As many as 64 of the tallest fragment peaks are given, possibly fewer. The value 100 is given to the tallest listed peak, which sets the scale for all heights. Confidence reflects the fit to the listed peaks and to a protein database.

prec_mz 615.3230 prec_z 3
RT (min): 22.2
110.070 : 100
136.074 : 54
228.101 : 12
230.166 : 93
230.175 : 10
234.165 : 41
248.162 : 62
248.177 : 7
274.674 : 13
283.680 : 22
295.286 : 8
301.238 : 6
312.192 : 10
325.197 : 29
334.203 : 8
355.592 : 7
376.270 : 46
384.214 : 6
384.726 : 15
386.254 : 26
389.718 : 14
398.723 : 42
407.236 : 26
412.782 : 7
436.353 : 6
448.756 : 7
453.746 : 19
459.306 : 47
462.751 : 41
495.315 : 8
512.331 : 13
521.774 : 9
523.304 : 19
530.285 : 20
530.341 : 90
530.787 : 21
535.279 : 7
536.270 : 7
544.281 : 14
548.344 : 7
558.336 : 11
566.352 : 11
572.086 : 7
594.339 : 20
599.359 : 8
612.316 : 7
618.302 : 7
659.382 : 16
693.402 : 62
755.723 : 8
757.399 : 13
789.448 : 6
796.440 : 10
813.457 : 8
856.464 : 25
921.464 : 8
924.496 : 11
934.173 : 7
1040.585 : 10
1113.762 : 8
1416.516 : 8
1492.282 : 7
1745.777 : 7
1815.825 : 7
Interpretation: HK(+229.16)ATEQYYAM(+15.99)K(+229.16)
Posterior probability: 0.99
Mods: a TMT 6/10/11-plex tag on K2, oxidation on M10 and a TMT 6/10/11-plex tag on K11 | Elemental formula: C77[13C]8H132N18[15N]2O23S | Calculated mass: 1842.9704 Da | Share of listed intensity explained: 70% | Bonds covered: 9 of 10 | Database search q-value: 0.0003 | Species: Mus musculus
Peak assignments:
110.070: H immonium
230.166: cleaved tag
530.341: y3-64
248.162: b2^2+
693.402: y4-64
136.074: Y immonium
459.306: y2-64
376.270: y1
398.723: b5^2+
462.751: b6^2+
325.197: b4-18^2+
856.464: y5-64
283.680: b3^2+
594.339: y3
523.304: y2
453.746: b6-18^2+
659.382: internal K(+229.16)ATE
544.281: b7^2+
389.718: b5-18^2+
274.674: b3-18^2+
757.399: y4
566.352: b3
924.496: b6
796.440: b5
334.203: b4^2+
495.315: b2
548.344: b3-18
535.279: b7-18^2+

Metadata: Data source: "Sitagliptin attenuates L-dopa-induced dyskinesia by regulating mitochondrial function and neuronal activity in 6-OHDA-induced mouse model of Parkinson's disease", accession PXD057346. The sample originates from Mus musculus. Experimental condition: run type: fraction series; material: striatum; mixed conditions: vehicle + L-dopa and sitagliptin + L-dopa; fraction: fraction 01. Proteins were cut into peptides with trypsin. For these measurements the instrument was Orbitrap Exploris 240 and fragmentation was done by HCD.